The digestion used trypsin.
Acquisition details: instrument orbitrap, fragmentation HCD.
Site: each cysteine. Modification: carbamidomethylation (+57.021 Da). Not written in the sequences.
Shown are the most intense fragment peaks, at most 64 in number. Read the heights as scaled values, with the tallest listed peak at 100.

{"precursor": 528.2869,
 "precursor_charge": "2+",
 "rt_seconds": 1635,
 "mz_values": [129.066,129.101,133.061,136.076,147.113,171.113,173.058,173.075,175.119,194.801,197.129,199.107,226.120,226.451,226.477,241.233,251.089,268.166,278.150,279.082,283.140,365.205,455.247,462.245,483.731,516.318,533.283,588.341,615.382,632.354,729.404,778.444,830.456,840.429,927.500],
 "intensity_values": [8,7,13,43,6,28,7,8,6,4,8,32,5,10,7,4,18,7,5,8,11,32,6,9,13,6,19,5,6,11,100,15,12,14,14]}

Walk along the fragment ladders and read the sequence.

Precursor (2+) at m/z 528.2869: neutral mass 1054.559 Da.

From the C-terminus, the y series, with water plus one proton (19.018) as its origin:
y1 175.119: +156.101 = R
y3 462.245: +287.126 = possibly M + R, or T + W
y4 533.283: +71.038 = A
y5 632.354: +99.071 = V
y6 729.404: +97.050 = P
y7 830.456: +101.052 = T
y8 927.500: +97.044 = P
End of the y ladder to MH+: 128.07 = possibly Q, or A + G

b ions, from the N-terminus, starting at a proton (1.007):
b? 129.066: +128.059 = possibly Q, or A + G
b? 226.120: +97.054 = P

Combined: {128.059}PTPVA{287.126}R. These steps give only the mass of each gap.

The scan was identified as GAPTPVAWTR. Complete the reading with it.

GA weighs 128.059, for the gap of 128.059.
WT weighs 287.127, for the gap of 287.126.
Calculated mass 1054.556 Da; observed 1054.559 Da.

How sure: confident
Interpreted peaks:
* 129.066 = b2
* 171.113 = int VA
* 175.119 = y1
* 197.129 = int PV
* 199.107 = int PT
* 226.120 = b3
* 268.166 = int PVA
* 365.205 = y6^2
* 455.247 = y8-18^2
* 462.245 = y3
* 533.283 = y4
* 632.354 = y5
* 729.404 = y6
* 830.456 = y7
* 927.500 = y8